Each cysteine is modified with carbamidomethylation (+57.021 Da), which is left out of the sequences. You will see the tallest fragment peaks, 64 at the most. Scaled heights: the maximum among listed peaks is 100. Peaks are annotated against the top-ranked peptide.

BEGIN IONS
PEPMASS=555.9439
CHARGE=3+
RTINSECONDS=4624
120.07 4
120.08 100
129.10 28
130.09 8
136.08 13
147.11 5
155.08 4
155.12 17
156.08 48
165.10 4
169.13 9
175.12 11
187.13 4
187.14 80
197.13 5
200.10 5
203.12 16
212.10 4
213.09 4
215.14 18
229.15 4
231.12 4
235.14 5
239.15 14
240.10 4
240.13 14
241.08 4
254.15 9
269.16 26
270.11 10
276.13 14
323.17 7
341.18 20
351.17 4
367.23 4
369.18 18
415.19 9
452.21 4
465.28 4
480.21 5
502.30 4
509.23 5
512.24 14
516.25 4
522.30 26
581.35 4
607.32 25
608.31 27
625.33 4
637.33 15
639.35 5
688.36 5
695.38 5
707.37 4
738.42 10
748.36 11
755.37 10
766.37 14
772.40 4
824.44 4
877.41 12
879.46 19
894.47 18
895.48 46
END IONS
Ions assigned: 156.08 (y1) | 269.16 (y2) | 465.28 (y4) | 522.30 (y5) | 637.33 (y6) | 766.37 (y7) | 625.33 (b6) | 772.40 (b7) | 748.36 (y7-H2O) | 877.41 (y8-NH3) | 512.24 (y9-H2O++) | 239.15 (b2-H2O) | 240.13 (b2-NH3) | 120.08 (b2-H2O++) | 509.23 (b5-NH3) | 607.32 (b6-H2O) | 608.31 (b6-NH3) | 755.37 (b7-NH3) | 155.08 (int. GP) | 169.13 (int. PV-CO) | 197.13 (int. PV) | 213.09 (int. PD) | 254.15 (int. GPV) | 270.11 (int. PDG) | 276.13 (int. FQ) | 341.18 (int. KPD) | 367.23 (int. GPVI) | 369.18 (int. PDGV) | 516.25 (int. PDGVF)
Interpretation: QKPDGVFQEDGPVIH
Match confidence: firm, 99%
Modified residues: none | Theoretical neutral mass: 1664.8158 Da | Backbone bonds with an ion: 8 of 14 | Neutral mass: 1664.810 Da | Cleavage: one end was not made by the enzyme

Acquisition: Digest: trypsin. Mass spectrometer: Q Exactive Plus.